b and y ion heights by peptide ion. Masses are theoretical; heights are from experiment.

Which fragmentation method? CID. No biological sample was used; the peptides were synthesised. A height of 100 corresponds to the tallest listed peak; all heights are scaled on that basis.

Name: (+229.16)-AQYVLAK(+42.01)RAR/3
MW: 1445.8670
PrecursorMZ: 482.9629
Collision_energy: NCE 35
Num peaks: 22
175.119 16 y1
201.632 2 y3^2+
246.156 9 y2
286.685 3 y4^2+
301.207 6 b1
322.204 8 y5^2+
378.746 8 y6^2+
402.257 5 y3
428.280 5 y7^2+
429.266 49 b2
509.811 6 y8^2+
572.363 8 y4
573.841 19 y9^2+
592.329 100 b3
601.366 70 b8^2+
636.885 58 b9^2+
643.400 12 y5
691.398 65 b4
756.484 7 y6
804.482 13 b5
875.519 5 b6
1045.624 2 b7

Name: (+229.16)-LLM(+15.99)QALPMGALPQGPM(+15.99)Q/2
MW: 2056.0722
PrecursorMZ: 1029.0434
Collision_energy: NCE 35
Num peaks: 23
294.112 1 y2
343.254 1 b1
391.165 4 y3
448.186 8 y4
576.245 8 y5
673.297 87 y6
786.381 22 y7
802.469 4 b5
857.419 5 y8
914.440 8 y9
915.553 29 b6
1012.606 9 b7
1142.533 25 y11
1143.647 12 b8
1200.668 2 b9
1255.617 4 y12
1271.705 20 b10
1326.654 1 y13
1384.789 100 b11
1481.842 10 b12
1609.901 7 b13
1666.922 3 b14
1763.975 4 b15

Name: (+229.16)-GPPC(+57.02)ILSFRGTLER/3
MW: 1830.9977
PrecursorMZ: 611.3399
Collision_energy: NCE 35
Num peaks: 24
175.119 3 y1
259.650 1 y4^2+
287.192 7 b1
384.244 4 b2
417.246 2 y3
439.746 2 y7^2+
483.262 2 y8^2+
518.293 2 y4
539.804 3 y9^2+
575.315 14 y5
596.346 13 y10^2+
629.352 9 b9^2+
641.328 16 b4
657.863 1 b10^2+
676.361 1 y11^2+
708.387 5 b11^2+
724.888 3 y12^2+
754.412 13 b5
764.929 16 b12^2+
773.414 17 y13^2+
829.450 100 b13^2+
867.496 4 b6
954.528 2 b7
1101.596 1 b8

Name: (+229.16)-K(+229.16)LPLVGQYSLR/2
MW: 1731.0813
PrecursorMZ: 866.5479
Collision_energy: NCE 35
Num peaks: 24
288.203 1 y2
375.235 1 y3
505.362 9 b5^2+
533.873 4 b6^2+
538.298 5 y4
587.428 78 b1
597.902 30 b7^2+
666.357 3 y5
679.434 20 b8^2+
700.512 47 b2
723.378 44 y6
779.492 14 b10^2+
797.565 2 b3
822.447 19 y7
910.649 20 b4
935.531 4 y8
1009.717 17 b5
1032.584 100 y9
1066.739 6 b6
1145.668 57 y10
1194.797 10 b7
1357.861 5 b8
1444.893 5 b9
1557.977 13 b10

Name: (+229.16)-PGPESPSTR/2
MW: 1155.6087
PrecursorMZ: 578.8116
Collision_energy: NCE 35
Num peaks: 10
175.119 1 y1
230.629 3 y4^2+
363.199 1 y3
384.244 2 b2
460.251 1 y4
547.283 100 y5
610.340 5 b4
697.372 2 b5
773.379 1 y7
982.504 2 b8

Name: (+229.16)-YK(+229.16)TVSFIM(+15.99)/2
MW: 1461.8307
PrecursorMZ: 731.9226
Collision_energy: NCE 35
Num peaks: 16
279.137 2 y2
393.234 1 b1
426.206 3 y3
475.807 10 b4^2+
513.238 1 y4
519.323 17 b5^2+
592.858 51 b6^2+
649.400 100 b7^2+
713.354 2 y6
750.491 2 b2
851.539 2 b3
950.608 6 b4
1037.640 4 b5
1070.612 1 y7
1184.708 5 b6
1297.792 5 b7

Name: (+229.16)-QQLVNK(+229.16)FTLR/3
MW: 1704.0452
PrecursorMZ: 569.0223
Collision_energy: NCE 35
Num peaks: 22
175.119 22 y1
288.203 5 y2
358.229 30 b1
389.251 7 y3
447.292 9 y5^2+
486.287 53 b2
504.314 20 y6^2+
536.319 17 y4
585.374 64 b6^2+
599.371 47 b3
610.390 18 y8^2+
658.908 42 b7^2+
674.419 55 y9^2+
698.440 22 b4
709.432 89 b8^2+
765.974 100 b9^2+
812.483 8 b5
893.577 3 y5
1007.620 8 y6
1106.688 4 y7
1219.772 1 y8
1347.831 3 y9

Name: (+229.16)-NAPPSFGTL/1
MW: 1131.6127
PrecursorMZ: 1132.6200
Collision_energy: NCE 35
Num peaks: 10
344.213 7 b1
415.250 17 b2
512.303 5 b3
621.324 5 y6
696.388 8 b5
718.377 100 y7
789.414 12 y8
843.456 30 b6
900.478 13 b7
1001.525 33 b8